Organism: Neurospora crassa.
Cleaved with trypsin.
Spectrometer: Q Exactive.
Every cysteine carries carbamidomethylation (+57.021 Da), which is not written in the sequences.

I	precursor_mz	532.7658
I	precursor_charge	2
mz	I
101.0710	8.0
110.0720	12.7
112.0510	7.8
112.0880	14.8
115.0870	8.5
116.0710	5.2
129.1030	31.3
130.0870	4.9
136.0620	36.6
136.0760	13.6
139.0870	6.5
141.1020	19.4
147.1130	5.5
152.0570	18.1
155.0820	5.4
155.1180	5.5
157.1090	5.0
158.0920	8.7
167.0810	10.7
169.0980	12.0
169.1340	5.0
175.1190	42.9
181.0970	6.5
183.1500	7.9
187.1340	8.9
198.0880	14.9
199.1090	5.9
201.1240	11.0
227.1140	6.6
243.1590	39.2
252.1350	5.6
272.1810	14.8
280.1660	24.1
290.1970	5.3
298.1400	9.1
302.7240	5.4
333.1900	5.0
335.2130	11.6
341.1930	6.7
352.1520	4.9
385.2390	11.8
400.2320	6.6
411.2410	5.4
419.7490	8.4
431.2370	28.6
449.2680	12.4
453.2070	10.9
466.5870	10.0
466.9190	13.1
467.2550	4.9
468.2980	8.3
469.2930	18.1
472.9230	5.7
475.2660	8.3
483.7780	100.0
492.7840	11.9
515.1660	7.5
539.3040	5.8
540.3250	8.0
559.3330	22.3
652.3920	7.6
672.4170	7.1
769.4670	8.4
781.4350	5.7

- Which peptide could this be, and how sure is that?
  GAS[+79.9663]PLKGAAGR
Conf.: almost certain, 99%

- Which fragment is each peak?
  [(175.1190, "y1"), (431.2370, "y5"), (559.3330, "y6"), (280.1660, "y6(2+)"), (672.4170, "y7"), (769.4670, "y8"), (385.2390, "y8(2+)"), (157.1090, "y1-18"), (158.0920, "y1-17"), (419.7490, "y9-98(2+)"), (198.0880, "b3-98"), (101.0710, "a2"), (483.7780, "p-98(2+)"), (112.0880, "imm(R-17)")]

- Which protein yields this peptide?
  mRNA 3'-end-processing protein rna-14 (rna-14, Q7S1Y0), residues 949 to 959.

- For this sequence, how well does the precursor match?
  Error in ppm: -0.5 (calculated m/z 532.7661).

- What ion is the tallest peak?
  The peak at m/z 483.7780 comes from p-98(2+), that is, the whole peptide after loss of phosphoric acid.